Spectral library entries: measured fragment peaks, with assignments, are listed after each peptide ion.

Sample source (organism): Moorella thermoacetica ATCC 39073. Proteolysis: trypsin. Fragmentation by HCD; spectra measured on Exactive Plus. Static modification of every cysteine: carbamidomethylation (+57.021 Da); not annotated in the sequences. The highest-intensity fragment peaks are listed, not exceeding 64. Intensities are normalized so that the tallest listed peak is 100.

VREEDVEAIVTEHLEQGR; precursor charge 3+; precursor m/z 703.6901
157.13 = 11 "internal AI-CO",
169.13 = 5,
171.15 = 24,
173.13 = 6 "internal VT-CO",
175.12 = 22 "y1",
183.11 = 6 "internal VT-H2O",
185.13 = 8 "internal AI",
185.16 = 6,
187.11 = 12 "internal DV-CO",
199.14 = 12,
201.12 = 8 "internal VT",
215.10 = 7 "internal DV",
232.14 = 7 "y2",
233.13 = 7,
244.17 = 9,
283.14 = 6,
300.15 = 10 "internal VEA",
330.13 = 6,
360.20 = 18 "y3",
370.20 = 34 "y6^2",
425.71 = 6 "y7-H2O^2",
429.20 = 13 "b7^2",
434.72 = 6 "y7^2",
464.72 = 25 "b8^2",
485.24 = 23 "y8^2",
489.24 = 32 "y4",
507.27 = 9,
514.26 = 7 "b4",
521.26 = 9 "b9^2",
534.77 = 20 "y9^2",
602.32 = 50 "y5",
620.35 = 9,
629.29 = 26 "b5",
697.69 = 11 "parent-H2O^3",
728.36 = 15 "b6",
733.44 = 10,
739.38 = 60 "y6",
749.39 = 5,
754.37 = 11 "b13^2",
778.43 = 12,
804.47 = 13,
810.91 = 5 "b14^2",
830.44 = 11,
857.40 = 41 "b7",
868.42 = 32 "y7",
900.44 = 9 "a8",
903.48 = 12,
905.52 = 11,
928.44 = 100 "b8",
943.52 = 6,
952.45 = 5 "y8-NH3",
969.47 = 83 "y8",
990.50 = 15,
1006.57 = 9,
1013.52 = 14 "a9",
1041.52 = 60 "b9",
1045.54 = 5,
1047.05 = 6,
1068.54 = 42 "y9",
1112.59 = 5 "a10",
1140.59 = 18 "b10",
1181.63 = 6 "y10",
1208.63 = 31,
1370.68 = 21 "b12"
Confidence: secure, 99%

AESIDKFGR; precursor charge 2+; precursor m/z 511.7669
72.08 = 32,
74.06 = 13,
84.05 = 12 "immonium E-H2O",
84.08 = 34 "immonium K-NH3",
86.10 = 100 "immonium L/I",
87.06 = 11,
88.04 = 25 "immonium D",
101.07 = 8,
102.06 = 26 "immonium E",
110.07 = 42,
112.09 = 8 "immonium R-NH3",
115.09 = 13,
120.08 = 17 "immonium F",
129.10 = 51,
130.09 = 8,
136.08 = 47,
141.10 = 6,
143.12 = 13,
147.11 = 13,
155.08 = 26,
155.12 = 10,
157.13 = 6,
166.06 = 5,
169.13 = 7,
173.09 = 92 "a2",
173.13 = 52 "internal SI-CO",
175.12 = 31 "y1",
183.11 = 12 "internal SI-H2O",
185.13 = 6,
187.14 = 6,
200.14 = 42,
201.09 = 74 "b2",
201.12 = 17 "internal SI",
226.12 = 8,
228.13 = 7,
232.14 = 17 "y2",
233.13 = 9,
244.13 = 11 "internal DK",
270.11 = 25 "b3-H2O",
273.13 = 11,
284.10 = 5,
288.12 = 31 "b3",
301.13 = 28,
311.67 = 11 "y5^2",
316.15 = 7 "internal SID",
355.20 = 6,
368.21 = 12 "y6^2",
379.21 = 30 "y3",
383.19 = 6 "b4-H2O",
402.72 = 5 "y7-H2O^2",
411.73 = 64 "y7^2",
467.24 = 25 "y8-H2O^2",
476.25 = 16 "y8^2",
493.76 = 7,
494.25 = 5,
502.76 = 13 "parent-H2O^2",
503.33 = 8,
507.30 = 52 "y4",
605.30 = 6 "y5-NH3",
622.33 = 79 "y5",
703.45 = 6,
735.42 = 20 "y6",
822.45 = 67 "y7",
841.51 = 5
Confidence: secure, 99%